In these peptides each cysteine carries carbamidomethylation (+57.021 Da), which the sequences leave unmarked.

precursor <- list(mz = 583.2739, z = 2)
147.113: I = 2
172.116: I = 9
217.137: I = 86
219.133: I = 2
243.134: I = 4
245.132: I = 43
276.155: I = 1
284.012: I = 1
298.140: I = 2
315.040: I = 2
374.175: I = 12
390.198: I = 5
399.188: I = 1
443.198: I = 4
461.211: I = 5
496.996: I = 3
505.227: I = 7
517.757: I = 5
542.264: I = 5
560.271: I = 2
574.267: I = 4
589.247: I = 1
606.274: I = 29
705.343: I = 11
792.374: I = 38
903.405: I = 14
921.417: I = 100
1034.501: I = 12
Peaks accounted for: y1 = 147.113; a2 = 217.137; internal IE = 243.134; b2 = 245.132; y2 = 276.155; b3 = 374.175; y3 = 390.198; b4-H2O = 443.198; b4 = 461.211; y4 = 505.227; y9 2+ = 517.757; b5-H2O = 542.264; b5 = 560.271; prec-H2O 2+ = 574.267; y5-NH3 = 589.247; y5 = 606.274; y6 = 705.343; y7 = 792.374; y8-H2O = 903.405; y8 = 921.417; y9 = 1034.501
Putative peptide: MIESVTDNQ(deam)K (95%)
Formula: C47H80N12O20S
Monoisotopic mass: 1164.5333 Da
Bonds covered: 9 of 9
Source protein: Ubiquitin carboxyl-terminal hydrolase 16 (USP16, Q9Y5T5)
Taxon: Homo sapiens
Residues the ladder does not order: none

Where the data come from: Sampled organism(s): Homo sapiens. Cleavage enzyme: trypsin. Peptides were fragmented with HCD.